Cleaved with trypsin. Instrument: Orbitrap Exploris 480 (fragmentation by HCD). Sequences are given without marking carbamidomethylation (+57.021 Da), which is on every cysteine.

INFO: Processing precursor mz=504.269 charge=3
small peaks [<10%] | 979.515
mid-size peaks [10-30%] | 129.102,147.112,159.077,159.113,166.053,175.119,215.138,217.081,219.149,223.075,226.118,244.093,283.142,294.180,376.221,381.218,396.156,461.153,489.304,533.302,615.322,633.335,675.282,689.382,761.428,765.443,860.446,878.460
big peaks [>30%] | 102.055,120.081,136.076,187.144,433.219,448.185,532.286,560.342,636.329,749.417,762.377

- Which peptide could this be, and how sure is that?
    REFVTELNEVFK, probability 0.99

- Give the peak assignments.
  [(102.055, "Imm-E"), (120.081, "Imm-F"), (129.102, "y1-H2O+"), (147.112, "y1+"), (244.093, "NE internal"), (294.180, "y2+"), (376.221, "y3-NH3+"), (433.219, "b3+"), (532.286, "b4+"), (615.322, "b5-H2O+"), (633.335, "b5+"), (636.329, "y5+"), (749.417, "y6+"), (762.377, "b6+"), (860.446, "y7-H2O+"), (878.460, "y7+"), (979.515, "y8+")]
Looks chimeric with: TLTDEDFEALTQK (3+), giving b2+ 215.138, y4+ 489.304, y5+ 560.342, b6+ 675.282, y6+ 689.382